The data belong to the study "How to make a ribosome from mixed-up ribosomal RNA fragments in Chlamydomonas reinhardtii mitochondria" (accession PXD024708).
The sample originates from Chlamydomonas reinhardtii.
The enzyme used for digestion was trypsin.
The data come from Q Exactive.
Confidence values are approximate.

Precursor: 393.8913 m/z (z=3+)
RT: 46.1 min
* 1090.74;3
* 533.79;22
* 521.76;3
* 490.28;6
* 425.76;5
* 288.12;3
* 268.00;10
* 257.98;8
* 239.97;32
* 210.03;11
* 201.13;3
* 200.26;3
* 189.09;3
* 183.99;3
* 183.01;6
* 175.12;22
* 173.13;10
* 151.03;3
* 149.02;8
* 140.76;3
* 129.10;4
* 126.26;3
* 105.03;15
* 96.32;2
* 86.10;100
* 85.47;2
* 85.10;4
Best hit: ISEALTRPHR [90%]
Molecular formula: C50H86N18O15
Cleavages seen: 4 of 9
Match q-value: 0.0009
Protein match: Large ribosomal subunit protein uL4m (CHLRE_12g520400v5, A0A2K3D422)
Protein positions: 387-396
Measured neutral mass: 1178.652 Da
Fragment matches:
* 86.10 = imm. L/I
* 175.12 = y1
* 533.79 = y9++
* 173.13 = a2
* 490.28 = y8++
* 425.76 = y7++
* 201.13 = b2
* 288.12 = int(SEA)